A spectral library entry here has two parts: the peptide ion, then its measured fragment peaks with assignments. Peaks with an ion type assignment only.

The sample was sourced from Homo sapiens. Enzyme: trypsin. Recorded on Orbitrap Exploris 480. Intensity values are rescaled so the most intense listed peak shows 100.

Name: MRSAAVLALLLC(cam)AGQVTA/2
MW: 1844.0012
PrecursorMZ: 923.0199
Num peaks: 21
101.071 13 imm Q
191.103 20 y2
201.124 20 VT internal
417.154 26 C(cam)AGQ internal
457.269 27 b9++
513.811 44 b10++
570.354 21 b11++
616.324 33 b6
706.319 21 y7
729.408 40 b7
778.427 34 b15++
800.447 56 b8
827.961 49 b16++
878.483 16 b17++
913.534 95 b9
1026.613 98 b10
1139.698 100 b11
1299.728 37 b12
1370.765 35 b13
1427.786 27 b14
1555.847 27 b15
Confidence: 99%

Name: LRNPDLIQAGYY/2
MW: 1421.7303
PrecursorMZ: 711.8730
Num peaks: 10
101.071 25 imm Q
136.076 100 imm Y
182.081 18 y1
345.145 19 y2
703.357 27 p-NH3++
709.402 21 b6
822.486 38 b7
950.546 31 b8
1021.587 20 b9
1078.602 55 b10
Confidence: 99%